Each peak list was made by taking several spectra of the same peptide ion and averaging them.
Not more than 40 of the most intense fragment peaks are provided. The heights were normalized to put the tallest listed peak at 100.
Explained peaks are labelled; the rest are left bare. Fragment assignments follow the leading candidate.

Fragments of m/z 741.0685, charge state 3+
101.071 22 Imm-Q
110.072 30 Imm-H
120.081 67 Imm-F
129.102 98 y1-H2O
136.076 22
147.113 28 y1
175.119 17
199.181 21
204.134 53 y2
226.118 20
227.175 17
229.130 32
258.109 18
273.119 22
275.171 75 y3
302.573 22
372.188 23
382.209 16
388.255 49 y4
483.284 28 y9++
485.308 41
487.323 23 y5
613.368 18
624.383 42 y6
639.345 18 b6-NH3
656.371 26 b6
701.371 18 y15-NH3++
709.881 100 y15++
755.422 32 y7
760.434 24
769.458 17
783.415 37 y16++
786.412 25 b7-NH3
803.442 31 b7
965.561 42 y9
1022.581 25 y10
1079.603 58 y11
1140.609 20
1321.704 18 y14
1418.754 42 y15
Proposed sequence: KLNS(+43.01)AVFPGGQGGPLMHVIAGK (very high)
Mods: carbamylation on S4
Monoisotopic mass: 2220.1837 Da
Bonds covered: 13 of 21
Protein: Serine hydroxymethyltransferase (glyA, P0A825)
Location: 251-272
Residues whose order the peaks leave open: K1-V6, G9-Q11, P14-L15

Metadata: This sample is of Escherichia coli origin. Frag. method: HCD.